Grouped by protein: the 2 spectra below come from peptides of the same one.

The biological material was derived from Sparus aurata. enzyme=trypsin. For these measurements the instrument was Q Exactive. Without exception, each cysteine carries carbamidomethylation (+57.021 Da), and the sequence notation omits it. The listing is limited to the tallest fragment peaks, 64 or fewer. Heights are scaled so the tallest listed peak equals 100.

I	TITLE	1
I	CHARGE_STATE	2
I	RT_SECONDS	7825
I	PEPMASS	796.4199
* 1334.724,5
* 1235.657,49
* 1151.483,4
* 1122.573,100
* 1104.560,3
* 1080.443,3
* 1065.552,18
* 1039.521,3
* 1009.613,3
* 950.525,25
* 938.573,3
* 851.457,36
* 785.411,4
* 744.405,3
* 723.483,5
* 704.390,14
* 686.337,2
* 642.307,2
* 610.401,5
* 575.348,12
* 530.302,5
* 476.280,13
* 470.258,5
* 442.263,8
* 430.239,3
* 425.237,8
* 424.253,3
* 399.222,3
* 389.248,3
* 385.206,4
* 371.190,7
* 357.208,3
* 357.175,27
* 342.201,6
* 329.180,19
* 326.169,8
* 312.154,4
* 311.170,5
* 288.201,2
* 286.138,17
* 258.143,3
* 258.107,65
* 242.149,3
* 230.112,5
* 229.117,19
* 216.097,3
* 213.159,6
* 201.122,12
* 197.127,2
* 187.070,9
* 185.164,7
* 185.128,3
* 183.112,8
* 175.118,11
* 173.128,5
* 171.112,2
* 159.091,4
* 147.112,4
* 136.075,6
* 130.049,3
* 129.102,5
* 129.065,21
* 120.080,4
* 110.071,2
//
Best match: AGEVLGDVFEVSTIR
Reliability: 99%
Fragment matches:
120.080 imm(F)
129.065 b2
171.112 internal LG
175.118 y1
185.164 internal VL-CO
187.070 internal GE
201.122 internal EV-CO
213.159 internal VL
229.117 internal EV
230.112 a3
258.107 b3
286.138 internal GEV
288.201 y2
329.180 a4
342.201 internal EVL
357.175 b4
385.206 internal VLGD
389.248 y3
399.222 internal GEVL
442.263 a5
470.258 b5
476.280 y4
575.348 y5
642.307 b7
704.390 y6
851.457 y7
950.525 y8
1065.552 y9
1104.560 y10-H2O
1122.573 y10
1235.657 y11
1334.724 y12

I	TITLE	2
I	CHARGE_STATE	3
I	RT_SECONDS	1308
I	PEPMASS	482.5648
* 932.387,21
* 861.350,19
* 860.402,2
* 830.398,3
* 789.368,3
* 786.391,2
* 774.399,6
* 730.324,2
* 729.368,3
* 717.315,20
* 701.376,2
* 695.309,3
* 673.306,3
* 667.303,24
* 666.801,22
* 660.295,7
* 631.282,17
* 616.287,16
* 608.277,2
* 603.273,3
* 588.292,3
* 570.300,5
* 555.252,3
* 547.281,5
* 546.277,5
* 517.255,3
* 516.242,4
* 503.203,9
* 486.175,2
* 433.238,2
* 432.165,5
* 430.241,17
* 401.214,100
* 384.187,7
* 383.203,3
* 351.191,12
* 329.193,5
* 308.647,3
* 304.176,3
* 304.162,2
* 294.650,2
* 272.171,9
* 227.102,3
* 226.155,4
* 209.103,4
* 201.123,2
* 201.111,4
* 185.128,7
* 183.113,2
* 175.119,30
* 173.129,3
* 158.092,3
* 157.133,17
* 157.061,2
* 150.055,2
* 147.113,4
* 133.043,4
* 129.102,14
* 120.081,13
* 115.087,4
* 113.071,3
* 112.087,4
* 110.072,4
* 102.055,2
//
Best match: LACRDIGGSDPER
Reliability: 99%
Fragment matches:
102.055 imm(E)
112.087 imm(R-NH3)
133.043 imm(C(cam))
157.133 a2
158.092 y1-NH3
175.119 y1
185.128 b2
201.111 y3++
227.102 internal PE
304.162 y2
308.647 b5++
383.203 y3-H2O
384.187 y3-NH3
401.214 y3
432.165 internal CRD
503.203 internal ACRD
516.242 y4
588.292 a5
603.273 y5
616.287 b5
631.282 y11++
660.295 y6
666.801 y12++
667.303 y12++ iso1
701.376 a6
717.315 y7
729.368 b6
786.391 b7
830.398 y8

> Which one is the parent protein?
Zgc:152830 (zgc:152830, A0A671U9K6).

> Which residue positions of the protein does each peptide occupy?
LACRDIGGSDPER (178-190), AGEVLGDVFEVSTIR (412-426).

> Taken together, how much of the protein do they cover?
Residue count: 28 covered of 517 total (5%).